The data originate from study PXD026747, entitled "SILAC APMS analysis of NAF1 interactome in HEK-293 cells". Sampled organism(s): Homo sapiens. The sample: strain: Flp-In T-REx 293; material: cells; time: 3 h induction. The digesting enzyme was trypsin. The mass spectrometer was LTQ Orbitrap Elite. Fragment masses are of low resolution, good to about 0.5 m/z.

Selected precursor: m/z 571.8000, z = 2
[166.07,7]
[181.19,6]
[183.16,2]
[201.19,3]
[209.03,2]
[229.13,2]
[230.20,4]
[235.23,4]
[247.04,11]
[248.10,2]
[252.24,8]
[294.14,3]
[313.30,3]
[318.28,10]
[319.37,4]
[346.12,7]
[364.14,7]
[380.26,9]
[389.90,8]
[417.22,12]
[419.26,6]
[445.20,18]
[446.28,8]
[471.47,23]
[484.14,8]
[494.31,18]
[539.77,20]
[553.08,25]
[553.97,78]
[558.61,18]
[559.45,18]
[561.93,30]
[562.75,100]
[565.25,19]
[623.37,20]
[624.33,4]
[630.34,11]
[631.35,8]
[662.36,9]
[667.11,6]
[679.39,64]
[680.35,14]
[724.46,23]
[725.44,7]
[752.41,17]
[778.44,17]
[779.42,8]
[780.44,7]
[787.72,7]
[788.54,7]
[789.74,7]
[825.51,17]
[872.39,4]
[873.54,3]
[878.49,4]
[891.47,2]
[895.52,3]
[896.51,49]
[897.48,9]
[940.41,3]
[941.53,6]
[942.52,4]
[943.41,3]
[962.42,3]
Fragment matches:
181.19,y1
294.14,y2
623.37,y6
724.46,y7
825.51,y8
896.51,y9
247.04,b2
318.28,b3
419.26,b4
962.42,b10
878.49,y9-H2O
229.13,b2-H2O
562.75,precursor-H2O^2+
624.33,y6 M+1
725.44,y7 M+1
897.48,y9 M+1
Best candidate: VM[+15.9949]ATTGGTNLR[+6.0201]
Confidence in the match: 0.99
Not ruled out: -
Molecular formula: C39[13C]6H81N15O17S
Precursor error: -0.2 ppm
Explained intensity: 32%
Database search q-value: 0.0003
Organism: Homo sapiens
Observed mass: 1141.585 Da
Order taken from the database: V1-M2, G6-N9